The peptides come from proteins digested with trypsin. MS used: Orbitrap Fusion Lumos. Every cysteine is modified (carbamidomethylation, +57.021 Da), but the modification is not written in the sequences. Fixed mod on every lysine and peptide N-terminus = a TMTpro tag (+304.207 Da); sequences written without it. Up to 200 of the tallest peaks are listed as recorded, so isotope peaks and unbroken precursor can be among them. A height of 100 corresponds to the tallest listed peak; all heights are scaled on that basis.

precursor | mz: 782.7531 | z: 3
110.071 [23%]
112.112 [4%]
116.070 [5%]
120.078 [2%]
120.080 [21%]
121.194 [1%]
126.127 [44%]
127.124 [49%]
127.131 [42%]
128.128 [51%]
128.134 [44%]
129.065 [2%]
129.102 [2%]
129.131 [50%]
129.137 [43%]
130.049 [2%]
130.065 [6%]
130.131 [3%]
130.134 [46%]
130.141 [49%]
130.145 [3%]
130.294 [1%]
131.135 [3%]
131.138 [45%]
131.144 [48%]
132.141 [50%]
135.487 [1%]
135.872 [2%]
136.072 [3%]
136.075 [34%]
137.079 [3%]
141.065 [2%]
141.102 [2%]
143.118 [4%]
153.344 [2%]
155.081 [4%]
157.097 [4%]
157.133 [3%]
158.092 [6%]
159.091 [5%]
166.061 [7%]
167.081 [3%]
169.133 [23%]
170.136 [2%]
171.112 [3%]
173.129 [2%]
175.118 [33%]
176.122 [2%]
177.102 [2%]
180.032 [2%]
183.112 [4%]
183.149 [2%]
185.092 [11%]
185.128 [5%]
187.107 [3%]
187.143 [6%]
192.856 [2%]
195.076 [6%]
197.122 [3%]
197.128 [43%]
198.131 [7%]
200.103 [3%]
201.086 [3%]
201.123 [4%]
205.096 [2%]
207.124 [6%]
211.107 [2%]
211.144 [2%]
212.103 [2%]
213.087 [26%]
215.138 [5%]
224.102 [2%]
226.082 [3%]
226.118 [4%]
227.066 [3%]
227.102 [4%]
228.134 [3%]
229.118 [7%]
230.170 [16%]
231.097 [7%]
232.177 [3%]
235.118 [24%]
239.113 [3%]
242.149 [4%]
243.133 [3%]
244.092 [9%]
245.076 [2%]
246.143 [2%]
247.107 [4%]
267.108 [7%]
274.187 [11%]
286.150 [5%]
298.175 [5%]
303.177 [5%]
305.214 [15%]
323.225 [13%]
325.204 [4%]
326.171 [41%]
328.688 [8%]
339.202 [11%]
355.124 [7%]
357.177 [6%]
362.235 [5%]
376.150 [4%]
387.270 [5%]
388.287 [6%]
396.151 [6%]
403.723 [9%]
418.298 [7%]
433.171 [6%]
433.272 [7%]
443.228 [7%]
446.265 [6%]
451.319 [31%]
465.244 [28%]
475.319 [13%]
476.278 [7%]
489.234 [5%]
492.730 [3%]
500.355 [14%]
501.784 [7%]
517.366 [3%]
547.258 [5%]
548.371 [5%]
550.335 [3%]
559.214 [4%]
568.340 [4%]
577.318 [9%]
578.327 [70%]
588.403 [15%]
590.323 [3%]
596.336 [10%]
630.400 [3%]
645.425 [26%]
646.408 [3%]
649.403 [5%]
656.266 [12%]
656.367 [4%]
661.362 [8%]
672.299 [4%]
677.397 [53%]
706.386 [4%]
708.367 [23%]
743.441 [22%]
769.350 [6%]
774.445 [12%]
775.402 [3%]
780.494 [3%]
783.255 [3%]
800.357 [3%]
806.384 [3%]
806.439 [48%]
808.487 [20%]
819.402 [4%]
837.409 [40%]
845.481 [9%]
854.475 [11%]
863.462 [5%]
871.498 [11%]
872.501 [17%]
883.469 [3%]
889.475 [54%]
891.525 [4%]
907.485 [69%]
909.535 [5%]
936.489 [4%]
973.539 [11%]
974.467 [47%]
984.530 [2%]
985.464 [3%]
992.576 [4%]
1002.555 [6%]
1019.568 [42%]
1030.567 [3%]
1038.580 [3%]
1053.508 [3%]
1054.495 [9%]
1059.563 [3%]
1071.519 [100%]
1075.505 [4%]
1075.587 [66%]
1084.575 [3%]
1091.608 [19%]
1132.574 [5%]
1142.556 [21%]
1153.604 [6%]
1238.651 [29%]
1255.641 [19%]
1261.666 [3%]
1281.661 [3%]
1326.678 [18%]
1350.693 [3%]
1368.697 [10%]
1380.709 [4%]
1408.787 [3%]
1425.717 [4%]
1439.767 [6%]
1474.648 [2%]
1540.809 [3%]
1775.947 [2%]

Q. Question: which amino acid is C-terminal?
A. R, arginine.

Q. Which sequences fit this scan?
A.
* CLVETLALAPHEEYIQR	99%

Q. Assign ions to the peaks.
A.
immonium H	110.071
tag reporter	126.127
tag reporter	127.124
tag reporter	127.131
tag reporter	128.128
tag reporter	128.134
tag reporter	129.131
tag reporter	129.137
tag reporter	130.131
tag reporter	130.134
tag reporter	130.141
tag reporter	130.145
tag reporter	131.135
tag reporter	131.138
tag reporter	131.144
tag reporter	132.141
immonium Y	136.075
immonium Y+i	137.079
int. LA-CO	157.133
y1-NH3	158.092
y1	175.118
y1+i	176.122
int. LA	185.128
int. TL-CO	187.143
int. TL-H2O	197.128
int. TL-H2O+i	198.131
int. VE-CO	201.123
int. PH-CO	207.124
int. VE-H2O	211.107
int. ET-H2O	213.087
int. TL	215.138
int. VE	229.118
int. ET	231.097
int. PH	235.118
int. HE-CO	239.113
int. IQ	242.149
int. HE	267.108
y2-NH3	286.150
y2	303.177
tag ion	305.214
int. HEE	396.151
b1	465.244
a2	550.335
int. HEEY	559.214
b2	578.327
a3	649.403
int. PHEEY	656.266
b3	677.397
y5	708.367
int. PHEEYI	769.350
b4	806.439
y6-H2O	819.402
y6	837.409
b5-H2O	889.475
b5	907.485
y7	974.467
b6-H2O	1002.555
y8-H2O	1053.508
y8-NH3	1054.495
y8	1071.519
b7	1091.608
y9	1142.556
y10	1255.641
y11	1326.678
y12	1439.767
y13	1540.809

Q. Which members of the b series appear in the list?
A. b1, b2, b3, b4, b5 and b7.

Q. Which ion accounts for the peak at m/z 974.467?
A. The peak at m/z 974.467 is y7: the last 7 residues (HEEYIQR), charge 1+.

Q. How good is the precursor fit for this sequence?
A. Error 0.0 ppm vs. calculated m/z 782.7531.